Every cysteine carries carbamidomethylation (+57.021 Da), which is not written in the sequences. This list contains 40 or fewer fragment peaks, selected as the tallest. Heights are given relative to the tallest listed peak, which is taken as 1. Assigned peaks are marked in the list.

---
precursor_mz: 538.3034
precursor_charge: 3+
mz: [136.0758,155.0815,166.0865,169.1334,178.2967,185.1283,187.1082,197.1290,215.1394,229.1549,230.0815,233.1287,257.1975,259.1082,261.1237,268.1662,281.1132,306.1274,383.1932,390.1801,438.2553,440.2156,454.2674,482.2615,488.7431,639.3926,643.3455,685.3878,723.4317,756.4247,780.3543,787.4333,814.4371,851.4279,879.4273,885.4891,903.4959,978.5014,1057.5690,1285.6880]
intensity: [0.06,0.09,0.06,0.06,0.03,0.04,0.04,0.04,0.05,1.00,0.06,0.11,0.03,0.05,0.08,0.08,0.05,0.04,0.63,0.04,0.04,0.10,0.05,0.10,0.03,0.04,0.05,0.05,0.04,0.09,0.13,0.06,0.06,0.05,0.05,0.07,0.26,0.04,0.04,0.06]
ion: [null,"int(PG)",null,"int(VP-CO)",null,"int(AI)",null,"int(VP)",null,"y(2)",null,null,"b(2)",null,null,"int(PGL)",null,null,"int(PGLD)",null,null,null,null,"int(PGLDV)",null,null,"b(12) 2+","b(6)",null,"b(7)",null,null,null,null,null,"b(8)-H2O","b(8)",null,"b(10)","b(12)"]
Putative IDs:
1) KKAIEDAFPGLDVPL (98%)
Matched intensity: 66%; Bonds covered: 7 of 14; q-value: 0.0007; Protein: Probable arginine--tRNA ligase, cytoplasmic (rars-1, Q19825); Protein's organism: Caenorhabditis elegans; Measured neutral mass: 1611.888 Da; Order taken from the database: A3-D6, P9-G10, L11-D12, P14-L15

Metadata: The material is from Caenorhabditis elegans. Experimental condition: strain: syp-4::ha(ie29); gfp::cosa-1(meIs8); genotype: HA-tagged SYP-4, GFP-tagged COSA-1; material: meiotic nuclei from germline; time: young adult (48 hours after L1); medium: peptone-enriched nematode growth medium with E. coli OP50; treatment: bait: anti-HA antibody (SYP-4::HA); extract: anti-HA immunoprecipitation, in-gel digestion. The protease used was chymotrypsin.